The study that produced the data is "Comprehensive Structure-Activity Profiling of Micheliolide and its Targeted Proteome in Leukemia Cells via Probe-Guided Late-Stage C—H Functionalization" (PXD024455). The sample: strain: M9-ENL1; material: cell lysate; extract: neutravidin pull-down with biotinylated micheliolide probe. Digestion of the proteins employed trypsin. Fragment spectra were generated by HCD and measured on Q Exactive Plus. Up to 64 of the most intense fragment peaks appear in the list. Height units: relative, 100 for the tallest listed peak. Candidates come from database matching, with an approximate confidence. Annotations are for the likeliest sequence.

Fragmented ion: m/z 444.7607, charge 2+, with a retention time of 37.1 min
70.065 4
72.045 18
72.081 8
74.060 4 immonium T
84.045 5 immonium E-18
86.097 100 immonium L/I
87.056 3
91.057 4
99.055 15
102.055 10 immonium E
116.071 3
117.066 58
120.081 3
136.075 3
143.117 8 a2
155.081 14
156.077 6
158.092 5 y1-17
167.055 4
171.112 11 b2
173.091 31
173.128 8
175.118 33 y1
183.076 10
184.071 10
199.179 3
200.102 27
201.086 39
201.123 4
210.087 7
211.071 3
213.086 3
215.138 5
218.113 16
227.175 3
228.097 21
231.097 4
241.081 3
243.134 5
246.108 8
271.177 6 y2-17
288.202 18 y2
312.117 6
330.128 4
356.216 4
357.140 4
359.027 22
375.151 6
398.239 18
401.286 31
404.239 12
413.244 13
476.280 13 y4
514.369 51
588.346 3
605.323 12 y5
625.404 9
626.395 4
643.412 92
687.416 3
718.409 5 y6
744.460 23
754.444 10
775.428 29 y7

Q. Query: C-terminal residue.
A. Arginine, written R.

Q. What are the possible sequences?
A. IGLETSLR (confidence 0.99)

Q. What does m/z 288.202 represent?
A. m/z 288.202 is y2: the last 2 residues (LR), charge 1+.

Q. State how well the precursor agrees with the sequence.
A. From the calculated m/z, 444.7611, an error of -0.9 ppm follows.

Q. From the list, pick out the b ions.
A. b2.